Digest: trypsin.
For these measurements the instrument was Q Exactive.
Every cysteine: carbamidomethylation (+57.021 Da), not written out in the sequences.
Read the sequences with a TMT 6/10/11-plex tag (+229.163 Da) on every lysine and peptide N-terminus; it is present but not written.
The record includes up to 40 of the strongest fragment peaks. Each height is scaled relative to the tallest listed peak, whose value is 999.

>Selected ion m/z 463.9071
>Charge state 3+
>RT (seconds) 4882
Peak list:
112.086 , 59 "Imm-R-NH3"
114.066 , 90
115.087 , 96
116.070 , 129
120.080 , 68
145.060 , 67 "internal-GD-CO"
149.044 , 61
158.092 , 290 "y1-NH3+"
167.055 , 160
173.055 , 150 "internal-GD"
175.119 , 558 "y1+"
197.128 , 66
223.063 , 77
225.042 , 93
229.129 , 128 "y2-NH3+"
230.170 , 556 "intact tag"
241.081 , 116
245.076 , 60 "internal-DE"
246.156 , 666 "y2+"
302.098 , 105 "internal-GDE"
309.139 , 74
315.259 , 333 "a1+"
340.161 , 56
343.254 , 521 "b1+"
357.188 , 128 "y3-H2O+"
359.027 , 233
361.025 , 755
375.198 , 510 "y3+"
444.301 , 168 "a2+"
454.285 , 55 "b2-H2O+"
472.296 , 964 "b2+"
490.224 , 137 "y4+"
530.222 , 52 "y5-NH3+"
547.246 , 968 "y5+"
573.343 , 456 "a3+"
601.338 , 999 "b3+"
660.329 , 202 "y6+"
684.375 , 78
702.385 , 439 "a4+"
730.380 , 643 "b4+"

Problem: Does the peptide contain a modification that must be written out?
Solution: None.

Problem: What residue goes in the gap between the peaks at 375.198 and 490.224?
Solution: Peak-to-peak difference 115.026; matches aspartate (D), residue mass 115.027.

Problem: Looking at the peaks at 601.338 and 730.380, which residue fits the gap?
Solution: With a residue mass of 129.043, glutamate (E) matches the gap of 129.042.

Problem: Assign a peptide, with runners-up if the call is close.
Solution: IEEELGDEAR
Assignment confidence: confident

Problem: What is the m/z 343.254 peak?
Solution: It is b1+ at m/z 343.254: the first residue (I), charge 1+.

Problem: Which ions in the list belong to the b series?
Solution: b1, b2, b3 and b4.

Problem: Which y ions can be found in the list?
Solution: y1, y2, y3, y4, y5 and y6.